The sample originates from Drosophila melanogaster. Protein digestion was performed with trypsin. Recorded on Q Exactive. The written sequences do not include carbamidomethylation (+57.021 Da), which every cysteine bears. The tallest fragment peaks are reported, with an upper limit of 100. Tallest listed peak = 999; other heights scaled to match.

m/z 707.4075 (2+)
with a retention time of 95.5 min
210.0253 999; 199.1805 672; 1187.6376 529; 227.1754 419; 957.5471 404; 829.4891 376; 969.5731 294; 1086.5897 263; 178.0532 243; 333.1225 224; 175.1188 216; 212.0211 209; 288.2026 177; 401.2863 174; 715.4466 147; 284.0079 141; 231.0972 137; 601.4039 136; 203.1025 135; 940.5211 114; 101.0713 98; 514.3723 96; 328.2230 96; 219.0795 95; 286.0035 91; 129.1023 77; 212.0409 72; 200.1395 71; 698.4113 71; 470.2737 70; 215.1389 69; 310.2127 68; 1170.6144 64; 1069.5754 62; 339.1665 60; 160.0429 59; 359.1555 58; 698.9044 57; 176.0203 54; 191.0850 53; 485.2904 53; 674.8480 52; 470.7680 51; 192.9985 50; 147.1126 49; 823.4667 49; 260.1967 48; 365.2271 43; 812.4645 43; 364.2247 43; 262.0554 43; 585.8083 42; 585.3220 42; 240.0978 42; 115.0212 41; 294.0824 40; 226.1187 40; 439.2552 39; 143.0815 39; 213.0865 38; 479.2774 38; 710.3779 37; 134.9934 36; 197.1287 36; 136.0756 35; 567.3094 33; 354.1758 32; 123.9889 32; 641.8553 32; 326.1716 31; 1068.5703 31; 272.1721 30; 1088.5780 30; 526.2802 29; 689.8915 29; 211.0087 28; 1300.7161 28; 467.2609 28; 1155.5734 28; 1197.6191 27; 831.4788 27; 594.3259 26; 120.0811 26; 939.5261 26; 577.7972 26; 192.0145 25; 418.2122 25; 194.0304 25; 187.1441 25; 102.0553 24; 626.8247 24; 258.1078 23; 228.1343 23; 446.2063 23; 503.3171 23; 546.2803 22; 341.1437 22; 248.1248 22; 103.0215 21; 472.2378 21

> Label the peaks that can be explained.
175.1188 y1
288.2026 y2
401.2863 y3
514.3723 y4
601.4039 y5
715.4466 y6
829.4891 y7
957.5471 y8
479.2774 y8^2+
1086.5897 y9
1187.6376 y10
594.3259 y10^2+
1300.7161 y11
227.1754 b2
328.2230 b3
585.3220 b5
812.4645 y7-NH3
940.5211 y8-NH3
470.2737 y8-H2O^2+
470.7680 y8-NH3^2+
1068.5703 y9-H2O
1170.6144 y10-NH3
585.8083 y10-NH3^2+
641.8553 y11-H2O^2+
310.2127 b3-H2O
439.2552 b4-H2O
567.3094 b5-H2O
199.1805 a2
187.1441 int LT-CO
197.1287 int LT-H2O
203.1025 int TE-CO
213.0865 int TE-H2O
215.1389 int LT
231.0972 int TE
240.0978 int EQ-H2O
258.1078 int EQ
341.1437 int TEQ-H2O
359.1555 int TEQ
472.2378 int LTEQ
101.0713 imm Q
102.0553 imm E

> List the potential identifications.
LLTEQNNSLLLR, almost certain

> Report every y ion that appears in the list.
y1, y2, y3, y4, y5, y6, y7, y8, y9, y10 and y11.

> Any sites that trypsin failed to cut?
None were missed.